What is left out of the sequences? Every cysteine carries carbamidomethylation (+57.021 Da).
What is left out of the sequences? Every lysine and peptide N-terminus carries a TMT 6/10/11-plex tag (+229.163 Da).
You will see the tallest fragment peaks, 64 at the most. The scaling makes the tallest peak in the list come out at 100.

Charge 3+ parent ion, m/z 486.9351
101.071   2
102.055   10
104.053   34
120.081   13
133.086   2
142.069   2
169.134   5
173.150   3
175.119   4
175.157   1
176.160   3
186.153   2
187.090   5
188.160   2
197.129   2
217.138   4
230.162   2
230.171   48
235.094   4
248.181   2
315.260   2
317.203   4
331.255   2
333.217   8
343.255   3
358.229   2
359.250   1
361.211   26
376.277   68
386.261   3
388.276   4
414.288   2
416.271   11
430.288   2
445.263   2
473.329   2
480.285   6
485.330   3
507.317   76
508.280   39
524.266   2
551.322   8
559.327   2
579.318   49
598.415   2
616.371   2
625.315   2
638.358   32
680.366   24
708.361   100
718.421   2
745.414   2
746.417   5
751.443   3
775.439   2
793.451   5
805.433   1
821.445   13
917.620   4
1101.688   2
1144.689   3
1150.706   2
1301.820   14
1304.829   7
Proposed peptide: MFAEIMMK - very high
Formula: C60[13C]8H113N11[15N]2O15S3
Mass error: -1.1 ppm
Backbone bonds with an ion: 7 of 7
Species: Homo sapiens
Annotation: {"376.277": "y1", "507.317": "y2", "638.358": "y3", "751.443": "y4", "361.211": "b1", "508.280": "b2", "579.318": "b3", "708.361": "b4", "821.445": "b5", "359.250": "y1-NH3", "333.217": "a1", "480.285": "a2", "551.322": "a3", "680.366": "a4", "793.451": "a5", "102.055": "Imm-E", "104.053": "Imm-M", "120.081": "Imm-F", "230.171": "whole tag"}

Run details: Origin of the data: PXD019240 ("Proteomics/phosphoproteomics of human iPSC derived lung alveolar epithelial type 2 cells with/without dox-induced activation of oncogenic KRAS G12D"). Derived from Homo sapiens. Sample details: strain: iPSC line with NKX2-1 GFP and SFTPC tdTomato reporters; material: iPSC-derived alveolar epithelial type 2 cells; genotype: doxycycline-inducible KRAS G12D in AAVS1; extract: whole proteome; tmt mix: doxycycline vs vehicle. The peptides come from proteins digested with trypsin. Instrument for these spectra: Q Exactive HF-X. Charge deconvolution was applied to those fragments whose charge was readable.